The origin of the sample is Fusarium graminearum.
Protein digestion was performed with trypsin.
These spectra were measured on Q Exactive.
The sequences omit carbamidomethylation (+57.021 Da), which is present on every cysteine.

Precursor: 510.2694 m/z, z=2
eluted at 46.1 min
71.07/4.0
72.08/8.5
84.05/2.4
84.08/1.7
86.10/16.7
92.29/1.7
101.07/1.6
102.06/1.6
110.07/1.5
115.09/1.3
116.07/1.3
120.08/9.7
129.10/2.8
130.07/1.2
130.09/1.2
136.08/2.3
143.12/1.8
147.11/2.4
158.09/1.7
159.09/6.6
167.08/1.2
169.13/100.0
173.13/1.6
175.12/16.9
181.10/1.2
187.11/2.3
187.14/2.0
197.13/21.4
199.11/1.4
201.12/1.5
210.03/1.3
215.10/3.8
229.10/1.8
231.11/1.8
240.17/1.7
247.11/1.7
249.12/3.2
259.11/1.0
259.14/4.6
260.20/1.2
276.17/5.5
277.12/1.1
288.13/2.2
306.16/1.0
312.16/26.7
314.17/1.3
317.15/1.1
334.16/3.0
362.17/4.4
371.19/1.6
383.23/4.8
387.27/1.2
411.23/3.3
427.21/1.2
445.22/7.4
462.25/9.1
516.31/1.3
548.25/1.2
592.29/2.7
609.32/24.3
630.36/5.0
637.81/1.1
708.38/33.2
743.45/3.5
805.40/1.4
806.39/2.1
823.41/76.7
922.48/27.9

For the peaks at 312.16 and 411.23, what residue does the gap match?
Difference 99.07, in line with valine (V) (residue mass 99.07).

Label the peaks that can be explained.
72.08: immonium V, 120.08: immonium F, 158.09: y1-NH3, 159.09: immonium W, 169.13: a2, 175.12: y1, 187.11: int VD-CO, 197.13: b2, 215.10: int VD, 259.14: y2-NH3, 276.17: y2, 288.13: int WT, 306.16: int FW-CO, 312.16: b3, 314.17: int VDV, 334.16: int FW, 362.17: int DVF, 383.23: a4, 411.23: b4, 445.22: y3-NH3, 462.25: y3, 548.25: int DVFW, 592.29: y4-NH3, 609.32: y4, 708.38: y5, 805.40: y6-H2O, 806.39: y6-NH3, 823.41: y6, 922.48: y7

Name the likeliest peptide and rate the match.
PVDVFWTR, 0.99

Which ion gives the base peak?
m/z 169.13 is identified as a2, representing the first 2 residues (PV), charge 1+, minus CO.

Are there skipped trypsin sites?
No.